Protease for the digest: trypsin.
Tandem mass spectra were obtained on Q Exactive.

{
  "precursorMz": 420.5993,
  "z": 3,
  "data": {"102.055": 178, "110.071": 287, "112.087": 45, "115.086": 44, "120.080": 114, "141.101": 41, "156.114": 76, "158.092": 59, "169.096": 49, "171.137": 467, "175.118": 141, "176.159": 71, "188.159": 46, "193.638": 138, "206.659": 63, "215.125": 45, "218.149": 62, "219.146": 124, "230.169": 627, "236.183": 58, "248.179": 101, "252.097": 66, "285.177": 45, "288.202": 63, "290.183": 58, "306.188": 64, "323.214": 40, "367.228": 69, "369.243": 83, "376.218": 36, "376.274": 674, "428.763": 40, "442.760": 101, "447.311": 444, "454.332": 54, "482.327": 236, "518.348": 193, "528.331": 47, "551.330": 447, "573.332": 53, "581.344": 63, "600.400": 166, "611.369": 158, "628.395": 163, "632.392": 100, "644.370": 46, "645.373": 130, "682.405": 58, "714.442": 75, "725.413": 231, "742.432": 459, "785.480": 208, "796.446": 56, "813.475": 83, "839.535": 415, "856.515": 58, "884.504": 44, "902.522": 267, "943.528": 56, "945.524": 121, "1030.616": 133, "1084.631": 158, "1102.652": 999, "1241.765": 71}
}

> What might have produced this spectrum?
(+229.16)-RLENAAK(+229.16) [near certain]

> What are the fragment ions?
102.055,Imm-E
112.087,Imm-R-NH3
193.638,b1++
230.169,cleaved tag
306.188,b3-NH3++
376.274,y1
442.760,b6++
447.311,y2
482.327,b2-NH3
518.348,y3
600.400,a3
611.369,b3-NH3
628.395,b3
632.392,y4
714.442,a4
725.413,b4-NH3
742.432,b4
785.480,a5
796.446,b5-NH3
813.475,b5
856.515,a6
884.504,b6